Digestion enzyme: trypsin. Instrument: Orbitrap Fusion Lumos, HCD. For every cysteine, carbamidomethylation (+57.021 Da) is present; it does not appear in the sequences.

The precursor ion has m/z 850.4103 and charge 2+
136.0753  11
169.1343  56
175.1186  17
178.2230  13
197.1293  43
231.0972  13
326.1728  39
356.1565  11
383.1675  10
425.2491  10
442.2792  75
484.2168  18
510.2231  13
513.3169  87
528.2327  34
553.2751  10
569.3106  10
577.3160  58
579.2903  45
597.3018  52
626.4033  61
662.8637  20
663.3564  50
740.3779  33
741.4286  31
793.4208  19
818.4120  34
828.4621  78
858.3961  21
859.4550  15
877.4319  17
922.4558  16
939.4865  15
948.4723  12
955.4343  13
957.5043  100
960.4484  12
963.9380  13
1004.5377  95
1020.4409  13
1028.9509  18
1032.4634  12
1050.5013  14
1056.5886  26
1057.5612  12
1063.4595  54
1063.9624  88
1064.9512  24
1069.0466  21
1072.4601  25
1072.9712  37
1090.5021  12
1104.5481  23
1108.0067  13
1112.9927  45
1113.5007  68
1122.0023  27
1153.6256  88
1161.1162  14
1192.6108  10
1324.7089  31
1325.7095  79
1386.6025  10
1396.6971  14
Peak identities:
  175.1186 y(1) +R
  740.3779 y(6)
  877.4319 y(7) +H
  948.4723 y(8) +A
  1192.6108 y(10) +ML
  1396.6971 y(12) +GF
  960.4484 b(9)
  818.4120 precursor-CH4SO 2+
  136.0753 Y immonium
Suggested sequence: M[Oxidation]GVGFMLAHPYGFTR
Chance of being right: 80%
Runners-up: MGVGFM[Oxidation]LAHPYGFTR - 5%
Likely also present: SGTHTLPVEQGDM[Oxidation]QGHFSMSVPVESDIAPVAR (4+, m/z 849.66): b(4) 383.1675, y(4) 442.2792, b(5) 484.2168, y(5) 513.3169, b(6) 597.3018, y(6) 626.4033, y(7) 741.4286, b(8) 793.4208, y(8) 828.4621, y(9) 957.5043, y(11) 1153.6256